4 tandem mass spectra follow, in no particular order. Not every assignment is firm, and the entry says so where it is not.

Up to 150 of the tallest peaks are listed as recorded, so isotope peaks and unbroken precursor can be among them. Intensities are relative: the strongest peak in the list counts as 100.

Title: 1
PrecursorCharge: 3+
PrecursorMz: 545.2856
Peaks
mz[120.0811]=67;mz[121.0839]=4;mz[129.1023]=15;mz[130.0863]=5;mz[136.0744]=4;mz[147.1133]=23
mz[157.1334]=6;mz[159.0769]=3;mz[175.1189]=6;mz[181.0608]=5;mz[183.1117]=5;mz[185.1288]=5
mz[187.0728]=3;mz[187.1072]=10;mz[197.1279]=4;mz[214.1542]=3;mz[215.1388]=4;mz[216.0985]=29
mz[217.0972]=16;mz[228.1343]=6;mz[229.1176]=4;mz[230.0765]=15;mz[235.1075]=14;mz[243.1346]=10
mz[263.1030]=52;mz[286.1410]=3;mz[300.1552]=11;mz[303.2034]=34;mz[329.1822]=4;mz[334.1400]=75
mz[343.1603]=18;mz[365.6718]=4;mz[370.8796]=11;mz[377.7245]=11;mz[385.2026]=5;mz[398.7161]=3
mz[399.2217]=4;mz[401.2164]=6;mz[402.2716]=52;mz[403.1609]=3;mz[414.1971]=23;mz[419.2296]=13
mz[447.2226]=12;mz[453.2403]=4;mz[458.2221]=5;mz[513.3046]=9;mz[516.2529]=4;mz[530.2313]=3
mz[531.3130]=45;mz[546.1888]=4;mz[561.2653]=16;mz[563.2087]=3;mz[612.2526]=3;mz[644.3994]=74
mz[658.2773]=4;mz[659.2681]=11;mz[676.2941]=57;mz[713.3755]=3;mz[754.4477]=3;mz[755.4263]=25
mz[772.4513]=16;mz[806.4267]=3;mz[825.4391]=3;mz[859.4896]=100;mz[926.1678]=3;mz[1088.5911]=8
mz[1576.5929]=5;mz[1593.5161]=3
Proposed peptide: FDALNDVSQIEVGVK (99%)
Molecular formula: C72H116N18O25 | Calculated mass: 1632.8359 Da | Neutral mass: 1632.835 Da
Interpreted peaks:
ion	m/z
y1	147.1133
y3	303.2034
y4	402.2716
y5	531.3130
y6	644.3994
y7	772.4513
y8	859.4896
b2	263.1030
b3	334.1400
b4	447.2226
b5	561.2653
b6	676.2941
y1-18	129.1023
y1-17	130.0863
y5-18	513.3046
y7-18	754.4477
y7-17	755.4263
y7-18^2	377.7245
b6-18	658.2773
b6-17	659.2681
a2	235.1075
a4	419.2296
int(AL-28)	157.1334
int(DA-28)	159.0769
int(AL)	185.1288
int(DA)	187.0728
int(VS)	187.1072
int(IE-28)	215.1388
int(SQ)	216.0985
int(LN)	228.1343
int(EV)	229.1176
int(ND)	230.0765
int(IE)	243.1346
int(EVG)	286.1410
int(DAL)	300.1552
int(SQI)	329.1822
int(LND)	343.1603
int(IEVG)	399.2217
int(DALN)	414.1971
int(SQIE)	458.2221
imm F	120.0811
imm F iso1	121.0839

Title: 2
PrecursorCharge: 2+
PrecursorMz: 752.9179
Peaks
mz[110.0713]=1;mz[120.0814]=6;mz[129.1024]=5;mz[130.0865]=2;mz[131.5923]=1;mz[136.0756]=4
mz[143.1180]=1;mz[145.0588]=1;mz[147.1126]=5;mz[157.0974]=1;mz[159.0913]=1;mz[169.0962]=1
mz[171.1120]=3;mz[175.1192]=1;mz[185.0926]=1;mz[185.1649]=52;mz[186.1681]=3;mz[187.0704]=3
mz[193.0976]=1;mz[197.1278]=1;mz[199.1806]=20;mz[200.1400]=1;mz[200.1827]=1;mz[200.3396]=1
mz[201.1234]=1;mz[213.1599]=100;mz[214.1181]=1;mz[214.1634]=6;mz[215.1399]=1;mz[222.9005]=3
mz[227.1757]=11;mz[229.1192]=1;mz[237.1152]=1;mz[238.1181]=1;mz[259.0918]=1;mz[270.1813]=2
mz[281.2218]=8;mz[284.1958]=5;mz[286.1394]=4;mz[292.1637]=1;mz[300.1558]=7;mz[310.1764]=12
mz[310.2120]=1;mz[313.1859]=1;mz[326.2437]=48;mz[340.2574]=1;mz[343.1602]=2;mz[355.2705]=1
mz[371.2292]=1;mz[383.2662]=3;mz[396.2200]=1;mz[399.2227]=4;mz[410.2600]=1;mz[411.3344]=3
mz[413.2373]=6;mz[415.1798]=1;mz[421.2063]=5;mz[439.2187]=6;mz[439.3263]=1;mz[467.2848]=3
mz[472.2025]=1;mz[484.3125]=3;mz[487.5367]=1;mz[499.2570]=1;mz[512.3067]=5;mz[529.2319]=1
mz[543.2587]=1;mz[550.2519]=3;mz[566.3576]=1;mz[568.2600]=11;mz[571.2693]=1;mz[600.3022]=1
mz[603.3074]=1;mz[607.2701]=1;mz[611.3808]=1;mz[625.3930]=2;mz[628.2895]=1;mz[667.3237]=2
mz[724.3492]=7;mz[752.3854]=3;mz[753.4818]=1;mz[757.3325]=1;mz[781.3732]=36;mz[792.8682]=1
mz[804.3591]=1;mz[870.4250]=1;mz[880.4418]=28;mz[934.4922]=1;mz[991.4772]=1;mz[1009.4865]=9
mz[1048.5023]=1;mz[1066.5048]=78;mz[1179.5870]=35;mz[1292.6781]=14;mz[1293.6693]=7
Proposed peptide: LVLLGEVGGVEEYK (99%)
Molecular formula: C69H113N15O22 | Calculated mass: 1503.8185 Da | Taxon: Verticillium dahliae | Neutral mass: 1503.821 Da
Interpreted peaks:
ion	m/z
y1	147.1126
y2	310.1764
y3	439.2187
y4	568.2600
y5	667.3237
y6	724.3492
y7	781.3732
y8	880.4418
y9	1009.4865
y10	1066.5048
y11	1179.5870
y12	1292.6781
b2	213.1599
b3	326.2437
b4	439.3263
b6	625.3930
y1-18	129.1024
y1-17	130.0865
y2-18	292.1637
y3-18	421.2063
y4-18	550.2519
y9-18	991.4772
y10-18	1048.5023
a2	185.1649
a4	411.3344
int(LG-28)	143.1180
int(VG)	157.0974
int(LG)	171.1120
int(GE)	187.0704
int(LL-28)	199.1806
int(EV-28)	201.1234
int(VGG)	214.1181
int(LL)	227.1757
int(EV)	229.1192
int(EE)	259.0918
int(LLG)	284.1958
int(GEV)	286.1394
int(LGE)	300.1558
int(VGGV)	313.1859
int(GEVG)	343.1602
int(VLLG)	383.2662
int(LGEV)	399.2227
int(LLGE)	413.2373
int(GVEE)	415.1798
imm Y	136.0756
a2 iso1	186.1681
int(LL-28) iso1	200.1827
b2 iso1	214.1634

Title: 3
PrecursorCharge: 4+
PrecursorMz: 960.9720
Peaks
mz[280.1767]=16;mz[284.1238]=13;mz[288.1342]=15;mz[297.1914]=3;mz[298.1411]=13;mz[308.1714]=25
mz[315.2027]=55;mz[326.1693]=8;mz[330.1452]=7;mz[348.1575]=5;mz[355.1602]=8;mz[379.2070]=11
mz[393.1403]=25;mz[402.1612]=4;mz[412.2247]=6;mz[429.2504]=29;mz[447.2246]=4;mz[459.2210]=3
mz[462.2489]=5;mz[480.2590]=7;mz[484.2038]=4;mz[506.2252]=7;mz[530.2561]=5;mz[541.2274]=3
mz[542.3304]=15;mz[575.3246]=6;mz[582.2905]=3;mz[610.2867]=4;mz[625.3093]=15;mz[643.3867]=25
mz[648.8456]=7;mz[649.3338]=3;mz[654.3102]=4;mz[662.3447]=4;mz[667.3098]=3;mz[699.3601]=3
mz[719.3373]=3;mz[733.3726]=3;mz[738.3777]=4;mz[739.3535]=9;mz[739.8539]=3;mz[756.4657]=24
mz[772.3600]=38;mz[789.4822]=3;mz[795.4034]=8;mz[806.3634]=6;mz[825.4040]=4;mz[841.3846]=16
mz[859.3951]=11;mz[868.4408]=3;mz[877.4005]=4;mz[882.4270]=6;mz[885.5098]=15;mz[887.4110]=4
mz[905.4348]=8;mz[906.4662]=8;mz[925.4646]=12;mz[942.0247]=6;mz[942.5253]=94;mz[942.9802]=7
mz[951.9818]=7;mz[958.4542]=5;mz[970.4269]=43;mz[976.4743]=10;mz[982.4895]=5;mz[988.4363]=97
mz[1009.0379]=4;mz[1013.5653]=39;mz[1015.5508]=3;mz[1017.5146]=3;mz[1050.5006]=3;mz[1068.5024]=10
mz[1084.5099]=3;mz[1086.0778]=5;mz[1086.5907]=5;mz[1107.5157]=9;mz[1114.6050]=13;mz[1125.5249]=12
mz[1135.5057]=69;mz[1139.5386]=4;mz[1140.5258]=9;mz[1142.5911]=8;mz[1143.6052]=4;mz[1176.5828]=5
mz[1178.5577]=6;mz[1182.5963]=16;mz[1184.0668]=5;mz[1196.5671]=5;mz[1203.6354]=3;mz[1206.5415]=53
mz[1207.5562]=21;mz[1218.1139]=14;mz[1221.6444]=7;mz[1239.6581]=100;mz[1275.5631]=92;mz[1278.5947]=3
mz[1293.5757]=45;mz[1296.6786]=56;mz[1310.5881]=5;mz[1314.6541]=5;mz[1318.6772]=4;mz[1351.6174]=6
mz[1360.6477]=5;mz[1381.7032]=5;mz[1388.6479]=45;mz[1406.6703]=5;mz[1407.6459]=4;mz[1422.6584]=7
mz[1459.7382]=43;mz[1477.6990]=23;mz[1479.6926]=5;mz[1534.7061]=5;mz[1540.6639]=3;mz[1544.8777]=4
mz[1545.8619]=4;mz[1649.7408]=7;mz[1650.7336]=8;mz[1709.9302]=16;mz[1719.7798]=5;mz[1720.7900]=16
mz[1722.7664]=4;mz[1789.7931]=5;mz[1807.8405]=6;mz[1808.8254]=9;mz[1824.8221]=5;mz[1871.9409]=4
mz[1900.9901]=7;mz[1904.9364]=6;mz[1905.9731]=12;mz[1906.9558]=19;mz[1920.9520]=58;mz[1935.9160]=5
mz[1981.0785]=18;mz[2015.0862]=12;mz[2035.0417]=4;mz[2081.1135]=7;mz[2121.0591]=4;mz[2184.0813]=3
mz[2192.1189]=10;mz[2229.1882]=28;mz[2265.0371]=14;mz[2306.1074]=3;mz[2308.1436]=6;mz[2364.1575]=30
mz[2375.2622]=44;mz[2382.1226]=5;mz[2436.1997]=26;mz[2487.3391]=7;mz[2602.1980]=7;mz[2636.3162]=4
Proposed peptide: H[+57.0215]IATYESEFASLAGDASKPYSVYGPEAGELTLNPAK (65%) / none of these (35%)
Neutral mass: 3839.859 Da
Interpreted peaks:
ion	m/z
y3	315.2027
y4	429.2504
y5	542.3304
y6	643.3867
y7	756.4657
y8	885.5098
y9	942.5253
y10	1013.5653
y11	1142.5911
y12	1239.6581
y13	1296.6786
y13^2	648.8456
y14	1459.7382
y18	1905.9731
y19^2	1017.5146
y20	2121.0591
y21	2192.1189
y23	2364.1575
y23^2	1182.5963
y24^2	1218.1139
y34^3	1178.5577
b2	308.1714
b3	379.2070
b4	480.2590
b6	772.3600
b7	859.3951
b8	988.4363
b9	1135.5057
b10	1206.5415
b11	1293.5757
b12	1406.6703
b13	1477.6990
b13^2	739.3535
b14	1534.7061
b15	1649.7408
b16	1720.7900
b17	1807.8405
b18	1935.9160
b22	2382.1226
b24	2602.1980
y3-18	297.1914
y4-17	412.2247
y12-18	1221.6444
y19-17^2	1009.0379
b4-18	462.2489
b5-18	625.3093
b7-18	841.3846
b8-18	970.4269
b11-18	1275.5631
b12-18	1388.6479
b17-18	1789.7931
b21-18	2265.0371
a2	280.1767
a9	1107.5157
int(GPE)	284.1238
int(PEA)	298.1411
int(EFA-18)	330.1452
int(EFA)	348.1575
int(GPEA)	355.1602
int(PYSV)	447.2246
int(PEAGE)	484.2038
int(PYSVY)	610.2867
int(PYSVYG)	667.3098
b13^2 iso1	739.8539
b15 iso1	1650.7336

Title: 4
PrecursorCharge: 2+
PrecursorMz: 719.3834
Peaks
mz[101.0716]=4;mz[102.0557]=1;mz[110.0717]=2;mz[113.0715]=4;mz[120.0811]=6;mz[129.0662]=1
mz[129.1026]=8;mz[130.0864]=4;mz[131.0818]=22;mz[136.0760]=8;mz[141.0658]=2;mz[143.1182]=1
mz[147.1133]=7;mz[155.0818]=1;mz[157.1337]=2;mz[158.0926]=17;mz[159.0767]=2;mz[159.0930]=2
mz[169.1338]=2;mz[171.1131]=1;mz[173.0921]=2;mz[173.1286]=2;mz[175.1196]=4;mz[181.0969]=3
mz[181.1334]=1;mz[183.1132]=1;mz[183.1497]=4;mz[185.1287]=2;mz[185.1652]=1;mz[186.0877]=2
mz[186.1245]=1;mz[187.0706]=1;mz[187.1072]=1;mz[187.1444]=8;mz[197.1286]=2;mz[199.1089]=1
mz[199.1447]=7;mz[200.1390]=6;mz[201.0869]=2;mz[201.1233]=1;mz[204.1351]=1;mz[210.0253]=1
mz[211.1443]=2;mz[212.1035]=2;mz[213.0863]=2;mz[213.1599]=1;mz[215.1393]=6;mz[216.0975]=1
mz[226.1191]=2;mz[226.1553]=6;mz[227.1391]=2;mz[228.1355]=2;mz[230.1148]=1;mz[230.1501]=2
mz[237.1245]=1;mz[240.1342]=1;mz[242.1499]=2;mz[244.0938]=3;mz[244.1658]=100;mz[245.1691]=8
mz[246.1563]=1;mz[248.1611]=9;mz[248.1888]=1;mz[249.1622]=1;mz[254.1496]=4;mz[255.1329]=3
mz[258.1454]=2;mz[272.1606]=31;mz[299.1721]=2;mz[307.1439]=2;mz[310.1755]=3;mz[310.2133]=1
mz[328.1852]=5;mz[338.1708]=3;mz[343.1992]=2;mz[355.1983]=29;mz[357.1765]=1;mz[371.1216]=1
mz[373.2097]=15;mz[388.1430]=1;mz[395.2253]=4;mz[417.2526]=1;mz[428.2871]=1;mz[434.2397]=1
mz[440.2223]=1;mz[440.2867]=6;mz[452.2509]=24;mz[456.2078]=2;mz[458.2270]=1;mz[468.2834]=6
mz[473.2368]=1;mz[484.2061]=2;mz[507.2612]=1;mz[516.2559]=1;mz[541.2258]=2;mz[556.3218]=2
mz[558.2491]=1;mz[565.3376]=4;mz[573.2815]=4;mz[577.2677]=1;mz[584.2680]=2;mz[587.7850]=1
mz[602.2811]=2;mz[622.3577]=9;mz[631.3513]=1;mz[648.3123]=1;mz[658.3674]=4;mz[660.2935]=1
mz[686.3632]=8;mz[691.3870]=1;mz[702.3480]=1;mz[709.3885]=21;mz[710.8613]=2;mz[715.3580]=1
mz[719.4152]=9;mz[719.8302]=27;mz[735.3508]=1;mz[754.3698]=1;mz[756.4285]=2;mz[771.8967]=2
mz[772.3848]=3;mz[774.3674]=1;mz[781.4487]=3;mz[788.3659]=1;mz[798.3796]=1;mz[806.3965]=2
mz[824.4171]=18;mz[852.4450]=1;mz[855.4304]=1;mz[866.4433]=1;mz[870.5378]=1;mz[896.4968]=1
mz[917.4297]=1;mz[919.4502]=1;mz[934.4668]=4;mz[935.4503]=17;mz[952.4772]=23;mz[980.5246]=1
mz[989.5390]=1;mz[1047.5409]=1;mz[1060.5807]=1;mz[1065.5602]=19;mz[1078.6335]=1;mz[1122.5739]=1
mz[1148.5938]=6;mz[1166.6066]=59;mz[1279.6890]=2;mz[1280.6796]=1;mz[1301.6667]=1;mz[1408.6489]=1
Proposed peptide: [+57.0215]-TLTIQDSGIGFTK (75%) / none of these (25%)
Neutral mass: 1436.752 Da
Interpreted peaks:
ion	m/z
y1	147.1133
y2	248.1611
y3	395.2253
y4	452.2509
y5	565.3376
y6	622.3577
y7	709.3885
y7^2	355.1983
y8	824.4171
y9	952.4772
y10	1065.5602
y11	1166.6066
y12	1279.6890
b1	159.0767
b2	272.1606
b3	373.2097
y1-18	129.1026
y1-17	130.0864
y2-18	230.1501
y4-18	434.2397
y9-18	934.4668
y9-17	935.4503
y10-18	1047.5409
y11-18	1148.5938
b2-18	254.1496
b4-18	468.2834
b8-18	855.4304
a1	131.0818
a2	244.1658
int(GI-28)	143.1182
int(GI)	171.1131
int(LT-28)	187.1444
int(LT-18)	197.1286
int(LT)	215.1393
int(QD-28)	216.0975
int(GIG)	228.1355
int(SGI-18)	240.1342
int(IQ)	242.1499
int(QD)	244.0938
int(SGI)	258.1454
int(TIQ)	343.1992
int(IQD)	357.1765
int(TIQD)	458.2270
imm Q	101.0716
imm F	120.0811
a2 iso1	245.1691
y2 iso1	249.1622

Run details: Taxon: Verticillium dahliae JR2. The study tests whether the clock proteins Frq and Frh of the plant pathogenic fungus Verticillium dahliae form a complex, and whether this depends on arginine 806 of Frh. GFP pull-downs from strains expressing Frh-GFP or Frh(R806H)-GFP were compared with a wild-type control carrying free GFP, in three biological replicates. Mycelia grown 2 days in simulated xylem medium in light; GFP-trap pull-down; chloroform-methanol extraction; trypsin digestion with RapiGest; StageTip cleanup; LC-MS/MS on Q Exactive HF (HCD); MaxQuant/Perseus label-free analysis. Enzymatic digestion was performed using trypsin. The data come from Q Exactive HF. The software merged each recognised isotope cluster into one peak at charge 1.